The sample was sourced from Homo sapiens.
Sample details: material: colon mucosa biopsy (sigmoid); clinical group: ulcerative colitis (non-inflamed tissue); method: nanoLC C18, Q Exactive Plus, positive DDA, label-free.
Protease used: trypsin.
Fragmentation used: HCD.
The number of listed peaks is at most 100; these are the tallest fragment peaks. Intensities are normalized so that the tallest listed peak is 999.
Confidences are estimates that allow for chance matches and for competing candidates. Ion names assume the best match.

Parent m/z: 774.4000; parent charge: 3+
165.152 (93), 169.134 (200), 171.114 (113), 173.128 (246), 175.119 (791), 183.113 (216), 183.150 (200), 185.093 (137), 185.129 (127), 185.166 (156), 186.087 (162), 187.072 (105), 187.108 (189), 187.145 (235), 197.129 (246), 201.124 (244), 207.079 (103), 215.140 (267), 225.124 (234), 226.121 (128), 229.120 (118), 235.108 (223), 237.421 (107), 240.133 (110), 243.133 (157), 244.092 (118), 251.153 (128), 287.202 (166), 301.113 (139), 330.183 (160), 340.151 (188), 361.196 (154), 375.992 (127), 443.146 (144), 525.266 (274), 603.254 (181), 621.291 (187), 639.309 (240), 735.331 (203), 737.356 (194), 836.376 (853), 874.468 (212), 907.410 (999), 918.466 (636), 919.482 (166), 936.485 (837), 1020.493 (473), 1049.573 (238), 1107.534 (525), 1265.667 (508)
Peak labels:
175.12	y1
361.20	y2
621.29	y4
735.33	y5
836.38	y6
907.41	y7
1020.49	y8
1107.53	y9
340.15	b3-NH3
525.27	b5-NH3
639.31	b6-NH3
936.49	b9-NH3
1049.57	b10-NH3
169.13	int PV-CO
173.13	int VT-CO
183.11	int VT-H2O
185.13	int LA
187.07	int EG
187.15	int TI-CO
197.13	int PV
201.12	int VT
215.14	int TI
229.12	int VE
235.11	int FS
244.09	int NE
Match: QVEGKNPVTIFSLATNEMWR via the M+1 peak
Certainty: more likely than not, 80%
Also possible: Q[+0.9840]VEGKNPVTIFSLATNEMWR, less likely, 10%
A deamidated peptide is hard to tell from a heavier isotope of the unmodified one.